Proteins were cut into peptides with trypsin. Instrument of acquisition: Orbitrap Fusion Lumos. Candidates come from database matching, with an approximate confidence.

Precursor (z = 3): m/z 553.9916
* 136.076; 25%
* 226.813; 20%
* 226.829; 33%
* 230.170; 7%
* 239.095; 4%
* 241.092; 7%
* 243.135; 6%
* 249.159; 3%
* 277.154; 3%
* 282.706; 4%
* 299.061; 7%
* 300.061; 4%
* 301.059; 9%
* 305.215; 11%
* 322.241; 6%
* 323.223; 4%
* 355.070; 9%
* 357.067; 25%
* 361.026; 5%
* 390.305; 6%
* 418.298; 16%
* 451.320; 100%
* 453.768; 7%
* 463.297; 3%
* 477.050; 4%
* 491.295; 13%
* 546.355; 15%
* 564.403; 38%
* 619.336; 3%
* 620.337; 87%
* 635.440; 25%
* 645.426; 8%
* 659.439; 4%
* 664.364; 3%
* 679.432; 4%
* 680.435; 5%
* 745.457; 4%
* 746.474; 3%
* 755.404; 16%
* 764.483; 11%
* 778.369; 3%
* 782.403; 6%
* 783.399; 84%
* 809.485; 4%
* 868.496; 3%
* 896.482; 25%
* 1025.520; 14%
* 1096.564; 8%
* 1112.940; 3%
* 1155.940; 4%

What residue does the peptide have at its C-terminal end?
K (lysine).

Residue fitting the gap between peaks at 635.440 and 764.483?
The difference is 129.043, which corresponds to glutamate (E), residue mass 129.043.

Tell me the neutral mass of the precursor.
Result 1658.953 Da; calc: (m/z − 1.00728) × 3.

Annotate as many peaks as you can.
imm(Y) 136.076; int(LE) 243.135; int(YL-28) 249.159; int(YL) 277.154; y2^2+ 282.706; whole tag 305.215; y1 451.320; a1 463.297; b1 491.295; y2 564.403; b2 620.337; y3 635.440; y4-18 746.474; a3 755.404; y4 764.483; b3 783.399; b4 896.482; b5 1025.520; b6 1096.564

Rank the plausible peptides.
1. (tmtpro)-WEYLEALK(tmtpro) 0.99

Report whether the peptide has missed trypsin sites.
No.

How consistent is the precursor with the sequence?
Theoretical m/z = 553.9916, thus error = 0.0 ppm.

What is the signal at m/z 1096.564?
The signal at m/z 1096.564 corresponds to b6, namely the first 6 residues (WEYLEA), charge 1+.